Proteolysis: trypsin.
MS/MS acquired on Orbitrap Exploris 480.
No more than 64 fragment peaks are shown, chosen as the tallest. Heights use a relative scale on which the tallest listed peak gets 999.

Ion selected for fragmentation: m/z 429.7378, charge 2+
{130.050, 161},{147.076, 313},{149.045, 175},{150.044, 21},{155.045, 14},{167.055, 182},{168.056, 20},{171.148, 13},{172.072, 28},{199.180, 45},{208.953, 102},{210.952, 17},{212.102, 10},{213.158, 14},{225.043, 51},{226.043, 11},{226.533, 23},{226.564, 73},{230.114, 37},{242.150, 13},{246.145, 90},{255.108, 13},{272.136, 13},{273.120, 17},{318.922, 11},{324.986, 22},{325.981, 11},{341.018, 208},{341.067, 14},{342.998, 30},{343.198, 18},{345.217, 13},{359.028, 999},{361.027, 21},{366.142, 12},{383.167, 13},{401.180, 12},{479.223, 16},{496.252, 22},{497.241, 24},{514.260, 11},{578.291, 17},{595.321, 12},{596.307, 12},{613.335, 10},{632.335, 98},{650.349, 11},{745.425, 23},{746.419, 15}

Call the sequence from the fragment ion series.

Charge 2+ and m/z 429.7378 put the neutral mass of the precursor at 857.461 Da.

The y-ion series, read from the C-terminus, with a start of 19.018 (water plus a proton):
y1 147.076: +128.058 = Q
y2 246.145: +99.069 = V
y3 345.217: +99.072 = V
Spacing between the final y ion and MH+: 513.25 = a stretch of undetermined residues

The b series goes from the N-terminus, and its starting value is a proton (1.007):
b2 172.072: +171.065 = possibly G + N (order not shown)
b3 273.120: +101.048 = T
b4 401.180: +128.060 = Q
b5 514.260: +113.080 = L/I
b6 613.335: +99.075 = V
MH+ minus water minus the last b ion: 227.12 = possibly A + R, or L/I + N, or Q + V (order not shown)

Putting the steps together: <171.065>TQLVVQ. This is not a full sequence. Mass does not tell L from I, so L stands for either.

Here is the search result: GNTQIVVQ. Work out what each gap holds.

- GN: calculated 171.064, observed 171.065
Total: 857.461 Da calculated, 857.461 Da from the precursor.

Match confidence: 0.99
Marked peaks: {"y1-NH3": 130.050, "y1": 147.076, "b2-NH3": 155.045, "b2": 172.072, "y2": 246.145, "b3-H2O": 255.108, "b3": 273.120, "internal TQI": 343.198, "y3": 345.217, "b4-H2O": 383.167, "b4": 401.180, "b5-H2O": 496.252, "b5-NH3": 497.241, "b5": 514.260, "b6-H2O": 595.321, "b6-NH3": 596.307, "b6": 613.335}